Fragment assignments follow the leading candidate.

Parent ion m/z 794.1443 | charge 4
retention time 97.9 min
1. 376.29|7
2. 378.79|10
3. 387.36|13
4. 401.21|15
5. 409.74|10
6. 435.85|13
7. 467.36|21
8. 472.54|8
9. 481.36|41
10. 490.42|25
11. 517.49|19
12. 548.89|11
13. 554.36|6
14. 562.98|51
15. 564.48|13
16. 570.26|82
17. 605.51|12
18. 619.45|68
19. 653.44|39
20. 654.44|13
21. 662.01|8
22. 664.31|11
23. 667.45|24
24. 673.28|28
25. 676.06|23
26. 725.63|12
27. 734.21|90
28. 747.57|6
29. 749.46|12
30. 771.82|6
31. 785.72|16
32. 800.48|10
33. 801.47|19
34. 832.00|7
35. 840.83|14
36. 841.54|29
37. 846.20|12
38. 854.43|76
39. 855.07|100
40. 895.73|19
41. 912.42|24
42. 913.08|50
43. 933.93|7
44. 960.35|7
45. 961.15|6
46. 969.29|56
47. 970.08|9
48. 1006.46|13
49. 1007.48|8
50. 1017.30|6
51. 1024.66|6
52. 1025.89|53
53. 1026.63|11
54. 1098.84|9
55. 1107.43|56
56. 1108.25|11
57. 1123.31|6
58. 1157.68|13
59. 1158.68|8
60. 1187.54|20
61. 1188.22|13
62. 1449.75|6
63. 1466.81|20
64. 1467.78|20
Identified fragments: [(376.29, "y1"), (490.42, "y2"), (653.44, "y3"), (800.48, "y4"), (1157.68, "y7"), (1466.81, "y10"), (734.21, "y10^2"), (969.29, "y12^2"), (1025.89, "y13^2"), (1107.43, "y14^2"), (664.31, "b3"), (801.47, "b4"), (481.36, "b5^2"), (562.98, "b6^2"), (619.45, "b7^2"), (676.06, "b8^2"), (854.43, "b9^2"), (570.26, "b9^3"), (673.28, "b12^3"), (1123.31, "b14^2"), (749.46, "b14^3"), (841.54, "b16^3"), (895.73, "b17^3"), (1026.63, "y6-17"), (1449.75, "y10-17"), (960.35, "y12-18^2"), (401.21, "b4^2 or y4^2"), (912.42, "y11^2 or y5-17"), (1187.54, "y15^2 or b15^2"), (654.44, "y3+i"), (1158.68, "y7+i"), (1467.78, "y10+i")]
Call: (+229.16)-C(+57.02)C(+57.02)NHC(+57.02)YLIK(+229.16)PPDNNEFYNK(+229.16) (confidence 99%)
Mods: a TMT 6/10/11-plex tag on the N-terminus, carbamidomethylation on C1, carbamidomethylation on C2, carbamidomethylation on C5, a TMT 6/10/11-plex tag on K9 and a TMT 6/10/11-plex tag on K19
Theoretical neutral mass: 3172.5501 Da
Bonds covered: 13 of 18
Source protein: Chromodomain-helicase-DNA-binding protein 1 (CHD1, O14646)
Neutral mass: 3172.548 Da

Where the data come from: The sample material stems from Homo sapiens. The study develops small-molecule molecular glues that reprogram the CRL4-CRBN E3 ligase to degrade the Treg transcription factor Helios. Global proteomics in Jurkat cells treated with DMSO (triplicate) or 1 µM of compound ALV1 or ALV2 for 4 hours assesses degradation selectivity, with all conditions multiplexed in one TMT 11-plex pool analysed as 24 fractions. Experimental condition: run type: fraction series; strain: Jurkat; material: cells; health: T-cell acute lymphoblastic leukemia cell line; time: 4 hours; tmt channels: vehicle (DMSO) x3, ALV1 1 µM, ALV2 1 µM; fraction: 21. The proteins had been digested by trypsin. The instrument in this experiment was Orbitrap Fusion Lumos; ions were fragmented by CID. Expect fragment mass errors of up to 0.5 m/z.